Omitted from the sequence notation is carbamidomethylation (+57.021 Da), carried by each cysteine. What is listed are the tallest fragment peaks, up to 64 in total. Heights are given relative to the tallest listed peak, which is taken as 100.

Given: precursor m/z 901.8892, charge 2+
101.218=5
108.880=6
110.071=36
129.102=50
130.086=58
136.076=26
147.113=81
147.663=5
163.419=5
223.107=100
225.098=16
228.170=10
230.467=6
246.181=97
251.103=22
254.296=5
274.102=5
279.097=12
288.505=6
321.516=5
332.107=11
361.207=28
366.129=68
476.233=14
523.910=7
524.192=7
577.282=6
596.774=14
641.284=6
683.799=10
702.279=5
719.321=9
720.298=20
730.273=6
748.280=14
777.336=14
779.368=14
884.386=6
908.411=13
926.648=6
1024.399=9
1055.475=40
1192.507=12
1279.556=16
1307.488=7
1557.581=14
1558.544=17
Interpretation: SYDASSHFETTTDDVK (prob. 0.99)
Elemental formula: C76H111N19O32
Theoretical neutral mass: 1801.7643 Da
Share of listed intensity explained: 85%
Cleavages seen: 13 of 15
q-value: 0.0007
Order not fixed by the main ion series: S1-Y2
Fragment matches: [(147.113, "y1 +K"), (246.181, "y2 +V"), (361.207, "y3 +D"), (476.233, "y4 +D"), (577.282, "y5 +T"), (779.368, "y7 +TT"), (908.411, "y8 +E"), (1055.475, "y9 +F"), (596.774, "y10++ +H"), (1279.556, "y11 +S"), (683.799, "y12++ +S"), (719.321, "y13++ +A"), (251.103, "b2 +SY"), (366.129, "b3 +D"), (524.192, "b5 +AS"), (748.280, "b7 +SH"), (1024.399, "b9 +FE"), (1557.581, "b14"), (129.102, "y1-H2O"), (130.086, "y1-NH3"), (228.170, "y2-H2O"), (730.273, "b7-H2O"), (223.107, "a2"), (225.098, "internal-SH"), (274.102, "internal-DAS"), (279.097, "internal-YD"), (332.107, "internal-TDD"), (110.071, "immonium H"), (136.076, "immonium Y")]

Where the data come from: organism=Saccharomycopsis capsularis. Conditions of this sample: strain: NRRL Y-17639; genotype: tRNA-Leu(CAG) deletion; material: cells; treatment: sporulation condition; medium: YM agar; time: 24 days at 25 °C. Peptides were generated by digestion with trypsin. Instrument | Q Exactive. Where isotope peaks gave a fragment's charge, it was converted to its singly charged m/z.